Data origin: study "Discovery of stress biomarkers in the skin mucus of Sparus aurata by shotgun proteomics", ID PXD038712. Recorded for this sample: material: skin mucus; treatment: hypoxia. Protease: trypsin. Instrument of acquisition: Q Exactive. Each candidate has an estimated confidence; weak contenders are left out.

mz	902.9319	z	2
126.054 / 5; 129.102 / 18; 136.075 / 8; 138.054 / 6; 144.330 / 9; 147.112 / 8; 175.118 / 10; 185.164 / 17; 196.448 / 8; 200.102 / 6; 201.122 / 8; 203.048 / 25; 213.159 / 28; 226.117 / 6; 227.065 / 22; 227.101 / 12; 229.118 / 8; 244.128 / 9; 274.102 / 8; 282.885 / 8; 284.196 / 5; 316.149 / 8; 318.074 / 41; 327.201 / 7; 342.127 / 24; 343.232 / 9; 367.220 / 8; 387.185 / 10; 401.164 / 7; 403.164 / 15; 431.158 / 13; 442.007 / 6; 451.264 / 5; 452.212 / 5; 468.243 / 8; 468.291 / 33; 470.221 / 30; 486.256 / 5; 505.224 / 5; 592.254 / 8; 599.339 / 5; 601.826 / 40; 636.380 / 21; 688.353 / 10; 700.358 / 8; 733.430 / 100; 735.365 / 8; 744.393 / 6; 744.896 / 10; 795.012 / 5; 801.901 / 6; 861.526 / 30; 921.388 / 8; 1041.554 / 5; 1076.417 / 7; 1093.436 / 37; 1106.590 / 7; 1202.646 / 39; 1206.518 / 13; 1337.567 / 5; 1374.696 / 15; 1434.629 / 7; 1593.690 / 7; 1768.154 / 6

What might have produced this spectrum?
VLASDLIGDNSQSENDK
ID confidence: near certain

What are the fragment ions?
y1 at 147.11 | y4 at 505.22 | y5 at 592.25 | y8 at 921.39 | y10 at 1093.44 | y11 at 1206.52 | y13 at 1434.63 | b2 at 213.16 | b3 at 284.20 | b5 at 486.26 | b6 at 599.34 | y1-H2O at 129.10 | y2-H2O at 244.13 | y10-NH3 at 1076.42 | b5-H2O at 468.24 | a2 at 185.16

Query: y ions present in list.
y1, y4, y5, y8, y10, y11 and y13.

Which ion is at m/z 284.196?
Ion: b3. m/z: 284.196. Corresponds to the first 3 residues (VLA), charge 1+.